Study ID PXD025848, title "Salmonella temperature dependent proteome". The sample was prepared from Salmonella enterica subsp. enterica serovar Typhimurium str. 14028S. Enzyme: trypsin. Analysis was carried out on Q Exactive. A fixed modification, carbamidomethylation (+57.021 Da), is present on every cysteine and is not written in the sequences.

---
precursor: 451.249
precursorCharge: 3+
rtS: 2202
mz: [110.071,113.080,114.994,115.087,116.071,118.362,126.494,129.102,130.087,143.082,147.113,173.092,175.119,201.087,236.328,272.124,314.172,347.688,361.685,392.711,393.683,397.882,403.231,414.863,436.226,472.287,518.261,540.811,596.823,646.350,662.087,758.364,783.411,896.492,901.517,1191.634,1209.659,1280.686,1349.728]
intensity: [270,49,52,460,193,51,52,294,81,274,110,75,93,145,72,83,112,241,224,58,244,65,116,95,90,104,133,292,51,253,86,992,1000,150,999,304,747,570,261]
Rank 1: AAEALIHKDVER
Match confidence: 99%
Alternatives: none found
Formula: C58H98N18O19; Monoisotopic mass: 1350.7256 Da; Matched intensity: 54%; Bonds covered: 9 of 11; Measured neutral mass: 1350.725 Da; Residues whose order the peaks leave open: A4-L5, V10-E11
Peak identities: y(1) = 175.119 | y(3) = 403.231 | y(4) = 518.261 | y(5) = 646.350 | y(6) = 783.411 | y(7) = 896.492 | y(9)^2+ = 540.811 | y(10) = 1209.659 | y(11) = 1280.686 | b(2) = 143.082 | b(3) = 272.124 | y(10)-H2O = 1191.634 | y(10)-NH3^2+ = 596.823 | a(2) = 115.087 | internal-AE-CO = 173.092 | internal-AE = 201.087 | internal-EAL = 314.172 | imm(H) = 110.071